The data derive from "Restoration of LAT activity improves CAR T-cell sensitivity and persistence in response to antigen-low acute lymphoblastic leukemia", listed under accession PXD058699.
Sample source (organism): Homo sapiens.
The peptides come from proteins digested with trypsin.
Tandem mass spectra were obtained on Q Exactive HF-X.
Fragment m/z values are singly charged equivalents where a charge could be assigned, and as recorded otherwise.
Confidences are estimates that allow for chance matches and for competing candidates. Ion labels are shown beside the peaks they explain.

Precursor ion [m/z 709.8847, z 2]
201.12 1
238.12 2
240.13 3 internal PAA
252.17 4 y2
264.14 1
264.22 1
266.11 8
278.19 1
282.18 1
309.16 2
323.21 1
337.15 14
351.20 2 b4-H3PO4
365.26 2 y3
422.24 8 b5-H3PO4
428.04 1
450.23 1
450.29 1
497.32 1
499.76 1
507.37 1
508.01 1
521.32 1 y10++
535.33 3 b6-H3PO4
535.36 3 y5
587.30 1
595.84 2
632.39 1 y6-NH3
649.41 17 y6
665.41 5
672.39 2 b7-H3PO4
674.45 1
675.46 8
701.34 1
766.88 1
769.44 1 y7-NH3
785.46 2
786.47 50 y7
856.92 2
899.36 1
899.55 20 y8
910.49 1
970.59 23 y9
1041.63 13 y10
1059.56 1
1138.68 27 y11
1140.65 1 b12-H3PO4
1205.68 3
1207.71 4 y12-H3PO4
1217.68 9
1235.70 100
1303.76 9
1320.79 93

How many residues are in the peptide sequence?
13 residues in total.

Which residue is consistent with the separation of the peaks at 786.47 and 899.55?
Observed difference: 113.08. Matching residue: leucine or isoleucine (L/I). Residue mass: 113.08.

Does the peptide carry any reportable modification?
Yes, the peptide carries phosphorylation on S2 and a heavy SILAC label on R13.

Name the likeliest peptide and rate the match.
LS(+79.97)PAALHNGLLAR(+6.02) (confidence 99%)

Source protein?
Fibrosin-1-like protein (FBRSL1, Q9HCM7), residues 976 to 988.

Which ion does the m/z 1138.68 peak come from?
The peak at m/z 1138.68 is y11: the last 11 residues (PAALHNGLLAR), charge 1+.

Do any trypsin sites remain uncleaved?
No missed cleavages.